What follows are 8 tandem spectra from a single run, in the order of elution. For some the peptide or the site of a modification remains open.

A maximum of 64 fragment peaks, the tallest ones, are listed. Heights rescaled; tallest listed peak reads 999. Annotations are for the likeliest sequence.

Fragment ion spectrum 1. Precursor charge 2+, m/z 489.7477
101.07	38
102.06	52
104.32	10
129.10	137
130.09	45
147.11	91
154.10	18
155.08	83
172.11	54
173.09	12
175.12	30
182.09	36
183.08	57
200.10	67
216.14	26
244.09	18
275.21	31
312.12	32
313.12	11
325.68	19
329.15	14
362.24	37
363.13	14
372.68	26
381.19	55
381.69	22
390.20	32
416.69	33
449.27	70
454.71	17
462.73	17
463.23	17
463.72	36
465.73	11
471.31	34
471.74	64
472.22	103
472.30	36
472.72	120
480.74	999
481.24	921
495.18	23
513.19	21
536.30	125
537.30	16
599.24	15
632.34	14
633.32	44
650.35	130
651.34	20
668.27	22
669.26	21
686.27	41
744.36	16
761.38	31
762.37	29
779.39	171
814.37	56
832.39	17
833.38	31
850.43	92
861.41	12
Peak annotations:
| m/z | ion |
|---|---|
| 147.11 | y1 +K |
| 275.21 | y2 +K |
| 362.24 | y3 +S |
| 449.27 | y4 +S |
| 536.30 | y5 +S |
| 650.35 | y6 +N |
| 325.68 | y6++ |
| 779.39 | y7 +E |
| 390.20 | y7++ |
| 850.43 | y8 +A |
| 200.10 | b2 +QA |
| 329.15 | b3 +E |
| 832.39 | b8 |
| 416.69 | b8++ |
| 129.10 | y1-H2O |
| 130.09 | y1-NH3 |
| 216.14 | y4-H2O++ |
| 632.34 | y6-H2O |
| 633.32 | y6-NH3 |
| 761.38 | y7-H2O |
| 762.37 | y7-NH3 |
| 381.19 | y7-H2O++ |
| 381.69 | y7-NH3++ |
| 182.09 | b2-H2O |
| 183.08 | b2-NH3 |
| 312.12 | b3-NH3 |
| 513.19 | b5-NH3 |
| 599.24 | b6-H2O |
| 686.27 | b7-H2O |
| 814.37 | b8-H2O |
| 101.07 | a1 |
| 172.11 | a2 |
| 480.74 | p-H2O++ |
| 481.24 | p-NH3++ |
| 244.09 | internal EN |
| 102.06 | Imm-E |
Proposed peptides:
1. QAENSSSKK (0.99)
Explained intensity: 82%
Source protein: Chemotaxis protein CheA (cheA, Q6LYR1)

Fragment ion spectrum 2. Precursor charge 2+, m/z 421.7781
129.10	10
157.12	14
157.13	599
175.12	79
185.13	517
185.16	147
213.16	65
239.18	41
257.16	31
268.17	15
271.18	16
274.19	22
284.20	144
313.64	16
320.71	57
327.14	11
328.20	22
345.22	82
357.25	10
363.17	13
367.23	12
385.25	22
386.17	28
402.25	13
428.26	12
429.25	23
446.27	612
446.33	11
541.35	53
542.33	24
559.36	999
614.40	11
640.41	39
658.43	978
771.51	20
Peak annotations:
| m/z | ion |
|---|---|
| 175.12 | y1 +R |
| 274.19 | y2 +V |
| 345.22 | y3 +A |
| 446.27 | y4 +T |
| 559.36 | y5 +L |
| 658.43 | y6 +V |
| 771.51 | y7 +L |
| 185.13 | b2 +AL |
| 284.20 | b3 +V |
| 257.16 | y2-NH3 |
| 328.20 | y3-NH3 |
| 428.26 | y4-H2O |
| 429.25 | y4-NH3 |
| 541.35 | y5-H2O |
| 542.33 | y5-NH3 |
| 271.18 | y5-H2O++ |
| 640.41 | y6-H2O |
| 320.71 | y6-H2O++ |
| 157.13 | a2 |
| 185.16 | internal LV-CO |
| 213.16 | internal LV |
| 385.25 | internal VLTA |
Proposed peptides:
1. ALVLTAVR (0.99)
Explained intensity: 96%
Source protein: Small ribosomal subunit protein eS1 (rps3ae, Q6LZG0)

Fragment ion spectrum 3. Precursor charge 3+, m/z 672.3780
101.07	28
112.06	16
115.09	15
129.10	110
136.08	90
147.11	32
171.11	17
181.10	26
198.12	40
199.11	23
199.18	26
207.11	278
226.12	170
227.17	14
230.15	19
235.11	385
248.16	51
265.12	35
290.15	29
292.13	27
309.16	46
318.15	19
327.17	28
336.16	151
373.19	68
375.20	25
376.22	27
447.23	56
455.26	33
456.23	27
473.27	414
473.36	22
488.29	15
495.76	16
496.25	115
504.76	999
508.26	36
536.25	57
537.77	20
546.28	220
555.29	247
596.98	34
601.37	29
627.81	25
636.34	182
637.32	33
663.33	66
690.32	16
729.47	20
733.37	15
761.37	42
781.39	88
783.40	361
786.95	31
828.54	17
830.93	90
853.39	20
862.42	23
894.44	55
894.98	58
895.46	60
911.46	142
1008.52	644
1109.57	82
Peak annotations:
| m/z | ion |
|---|---|
| 147.11 | y1 +K |
| 375.20 | y4 +NGG |
| 488.29 | y5 +I |
| 601.37 | y6 +I |
| 729.47 | y7 +K |
| 828.54 | y8 +V |
| 781.39 | y15++ |
| 830.93 | y16++ +V |
| 894.98 | y17++ +K |
| 596.98 | y17+++ |
| 227.17 | b2 +IL |
| 508.26 | b9++ |
| 129.10 | y1-H2O |
| 199.18 | a2 |
Proposed peptides:
1. ILKVSEDDDTAVKIINGGK (0.45)
2. ILKVSEDDDTAVKLINGGK (0.45)
Likely co-fragmented peptide: AYTPQFYPGATK, 2+, precursor 672.33. Ions: b2 235.11, y2 248.16, b3 336.16, y4 376.22, y5 473.27, y6 636.34, y7 783.40, y8 911.46, y9 1008.52, y10 1109.57

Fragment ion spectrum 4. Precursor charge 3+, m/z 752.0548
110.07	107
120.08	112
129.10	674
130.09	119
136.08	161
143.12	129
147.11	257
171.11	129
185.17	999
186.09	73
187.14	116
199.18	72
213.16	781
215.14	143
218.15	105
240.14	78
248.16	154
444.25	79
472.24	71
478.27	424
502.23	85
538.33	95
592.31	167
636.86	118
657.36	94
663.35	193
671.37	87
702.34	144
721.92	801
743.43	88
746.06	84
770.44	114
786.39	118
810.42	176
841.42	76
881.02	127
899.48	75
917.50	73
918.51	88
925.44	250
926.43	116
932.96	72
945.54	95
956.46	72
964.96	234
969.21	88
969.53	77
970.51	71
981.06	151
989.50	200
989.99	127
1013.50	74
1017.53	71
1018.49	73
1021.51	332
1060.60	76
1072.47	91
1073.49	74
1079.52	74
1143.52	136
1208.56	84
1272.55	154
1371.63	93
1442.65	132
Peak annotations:
| m/z | ion |
|---|---|
| 147.11 | y1 +K |
| 218.15 | y2 +A |
| 478.27 | y4 +PY |
| 592.31 | y5 +N |
| 663.35 | y6 +A |
| 810.42 | y7 +F |
| 925.44 | y8 +D |
| 1072.47 | y9 +M(+15.99) |
| 1143.52 | y10 +A |
| 1272.55 | y11 +E |
| 1371.63 | y12 +V |
| 1442.65 | y13 +A |
| 964.96 | y17++ |
| 1021.51 | y18++ +I |
| 213.16 | b2 +IV |
| 129.10 | y1-H2O |
| 130.09 | y1-NH3 |
| 1079.52 | y10-CH4SO |
| 1208.56 | y11-CH4SO |
| 932.96 | y17-CH4SO++ |
| 989.50 | y18-CH4SO++ |
| 538.33 | b5-H2O |
| 185.17 | a2 |
| 746.06 | p-H2O+++ |
| 143.12 | internal AV-CO |
| 171.11 | internal AV |
| 186.09 | internal AN |
| 187.14 | internal IT-CO |
| 215.14 | internal IT |
| 472.24 | internal ITEQ |
| 120.08 | Imm-F |
| 136.08 | Imm-Y |
Proposed peptides:
1. IVITEQKAVEAM(+15.99)DFANPYAK (0.99)
Explained intensity: 65%
Source protein: F420-dependent methylenetetrahydromethanopterin dehydrogenase (mtd, Q6M099)

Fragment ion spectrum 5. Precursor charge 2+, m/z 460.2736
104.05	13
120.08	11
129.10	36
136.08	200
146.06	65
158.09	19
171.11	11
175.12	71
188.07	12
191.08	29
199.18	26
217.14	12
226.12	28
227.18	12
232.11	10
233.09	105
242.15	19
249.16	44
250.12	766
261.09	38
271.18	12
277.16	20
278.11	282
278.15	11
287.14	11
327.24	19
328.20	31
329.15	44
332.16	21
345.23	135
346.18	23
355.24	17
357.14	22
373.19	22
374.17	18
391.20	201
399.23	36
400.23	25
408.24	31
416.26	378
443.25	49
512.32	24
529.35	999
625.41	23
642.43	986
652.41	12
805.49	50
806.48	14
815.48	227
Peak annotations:
| m/z | ion |
|---|---|
| 175.12 | y1 +R |
| 345.23 | y3 +GI |
| 416.26 | y4 +A |
| 529.35 | y5 +L |
| 642.43 | y6 +I |
| 805.49 | y7 +Y |
| 278.11 | b2 +NY |
| 391.20 | b3 +I |
| 158.09 | y1-NH3 |
| 271.18 | y2-NH3 |
| 328.20 | y3-NH3 |
| 399.23 | y4-NH3 |
| 512.32 | y5-NH3 |
| 625.41 | y6-NH3 |
| 261.09 | b2-NH3 |
| 373.19 | b3-H2O |
| 374.17 | b3-NH3 |
| 250.12 | a2 |
| 171.11 | internal GI |
| 199.18 | internal IL-CO |
| 227.18 | internal IL |
| 242.15 | internal LAG |
| 249.16 | internal YI-CO |
| 277.16 | internal YI |
| 355.24 | internal ILAG |
| 136.08 | Imm-Y |
Proposed peptides:
1. NYILAGIR (0.99)
Explained intensity: 84%
Source protein: Global nitrogen regulator NrpR (nrpR, Q6LZL7)

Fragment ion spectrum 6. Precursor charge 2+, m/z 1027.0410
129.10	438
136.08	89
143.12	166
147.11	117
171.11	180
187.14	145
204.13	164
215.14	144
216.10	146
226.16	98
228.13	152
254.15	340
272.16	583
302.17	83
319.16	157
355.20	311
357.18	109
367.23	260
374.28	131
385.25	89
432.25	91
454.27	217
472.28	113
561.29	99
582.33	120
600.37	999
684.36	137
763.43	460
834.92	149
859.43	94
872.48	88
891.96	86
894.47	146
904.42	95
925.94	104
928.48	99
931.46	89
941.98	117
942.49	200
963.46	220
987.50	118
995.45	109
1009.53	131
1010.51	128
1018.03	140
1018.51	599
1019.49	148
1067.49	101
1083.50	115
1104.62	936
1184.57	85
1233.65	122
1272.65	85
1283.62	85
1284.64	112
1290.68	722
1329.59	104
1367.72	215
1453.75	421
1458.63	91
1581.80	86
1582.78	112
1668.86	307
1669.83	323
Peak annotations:
| m/z | ion |
|---|---|
| 147.11 | y1 +K |
| 374.28 | y3 +KV |
| 600.37 | y5 +PE |
| 763.43 | y6 +Y |
| 894.47 | y7 +M |
| 1104.62 | y9 +PL |
| 1233.65 | y10 +E |
| 1290.68 | y11 +G |
| 1453.75 | y12 +Y |
| 1581.80 | y13 +Q |
| 834.92 | y14++ +S |
| 941.98 | y16++ +TI |
| 171.11 | b2 +AV |
| 272.16 | b3 +T |
| 385.25 | b4 +I |
| 472.28 | b5 +S |
| 129.10 | y1-H2O |
| 254.15 | b3-H2O |
| 367.23 | b4-H2O |
| 454.27 | b5-H2O |
| 582.33 | b6-H2O |
| 931.46 | b9-H2O |
| 143.12 | a2 |
| 1018.03 | p-H2O++ |
| 1018.51 | p-NH3++ |
| 187.14 | internal TI-CO |
| 215.14 | internal TI |
| 216.10 | internal SQ |
| 302.17 | internal TIS |
| 136.08 | Imm-Y |
| 942.49 | y16++ isotope |
Proposed peptides:
1. AVTISQYGEPLMYPEKVK (0.99)
Explained intensity: 66%
Source protein: MoaA/nifB/pqqE family (MMP1638, Q6LWR8)
Likely co-fragmented peptide: KPEKLEFDYVEDEIDGK, 2+, precursor 1027.51. Ions: y2 204.13, b2 226.16, y3 319.16, b3 355.20, y4 432.25, y5 561.29, y8 904.42, y9 1067.49, y11 1329.59, y12 1458.63

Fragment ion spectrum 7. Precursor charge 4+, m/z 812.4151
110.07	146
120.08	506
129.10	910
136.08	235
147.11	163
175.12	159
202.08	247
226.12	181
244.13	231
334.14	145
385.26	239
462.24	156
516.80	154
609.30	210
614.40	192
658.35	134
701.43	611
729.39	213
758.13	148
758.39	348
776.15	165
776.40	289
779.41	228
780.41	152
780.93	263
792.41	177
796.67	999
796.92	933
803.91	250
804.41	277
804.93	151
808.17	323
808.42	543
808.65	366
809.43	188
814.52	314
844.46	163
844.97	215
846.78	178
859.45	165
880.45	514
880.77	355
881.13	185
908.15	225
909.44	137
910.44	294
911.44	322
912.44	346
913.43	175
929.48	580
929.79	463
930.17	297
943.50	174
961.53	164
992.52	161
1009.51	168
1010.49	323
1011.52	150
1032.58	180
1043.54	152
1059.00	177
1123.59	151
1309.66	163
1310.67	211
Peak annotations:
| m/z | ion |
|---|---|
| 175.12 | y1 +R |
| 385.26 | y3 +PL |
| 614.40 | y5 +TK |
| 701.43 | y6 +S |
| 814.52 | y7 +I |
| 1032.58 | y9 +AM(+15.99) |
| 516.80 | y9++ |
| 334.14 | b3 +FAD |
| 462.24 | b4 +K |
| 609.30 | b5 +F |
| 1310.67 | y23-H2O++ |
| 808.17 | p-NH3++++ |
| 120.08 | Imm-F |
| 808.42 | p-NH3++++ isotope |
Proposed peptides:
1. FADKFTSDFEENKKAVEEVAM(+15.99)ISTKPLR (0.90)
Explained intensity: 22%
Source protein: Small ribosomal subunit protein eS17 (rps17e, Q6LZP7)

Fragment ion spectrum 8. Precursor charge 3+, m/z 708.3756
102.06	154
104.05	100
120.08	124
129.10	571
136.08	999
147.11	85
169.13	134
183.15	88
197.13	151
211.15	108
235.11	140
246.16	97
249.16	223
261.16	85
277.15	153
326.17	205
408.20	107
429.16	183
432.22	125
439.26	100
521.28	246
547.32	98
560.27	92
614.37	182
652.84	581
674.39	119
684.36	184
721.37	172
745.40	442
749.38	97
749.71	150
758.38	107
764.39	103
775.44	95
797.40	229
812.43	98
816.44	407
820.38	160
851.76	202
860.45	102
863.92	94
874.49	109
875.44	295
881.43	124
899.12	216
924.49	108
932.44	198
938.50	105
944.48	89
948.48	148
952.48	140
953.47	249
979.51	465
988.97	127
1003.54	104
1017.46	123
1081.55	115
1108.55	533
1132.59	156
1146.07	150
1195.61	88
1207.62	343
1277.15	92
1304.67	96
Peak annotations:
| m/z | ion |
|---|---|
| 547.32 | y5 |
| 775.44 | y7 +DL |
| 938.50 | y8 +Y |
| 812.43 | y14++ |
| 860.45 | y15-H2O++ |
| 924.49 | y17-H2O++ |
| 102.06 | Imm-E |
| 136.08 | Imm-Y |
Proposed peptides:
1. SGLAGNDKELSLYDLATVTR (0.60)
Likely co-fragmented peptide: MFKTEPFIEESIEEIRK, 3+, precursor 709.37. Ions: y1 147.11, y7 874.49, b7 881.43, y8 1003.54, y9 1132.59

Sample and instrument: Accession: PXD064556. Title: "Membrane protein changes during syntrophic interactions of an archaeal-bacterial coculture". Organisms in this study: Nitratidesulfovibrio vulgaris str. Hildenborough and Methanococcus maripaludis S2. Sample details: treatment: monoculture; material: whole cells; medium: CCMA medium, anaerobic, 37 °C; time: stationary phase. The protease here was trypsin. Spectra from Orbitrap Exploris 480, fragmentation method HCD.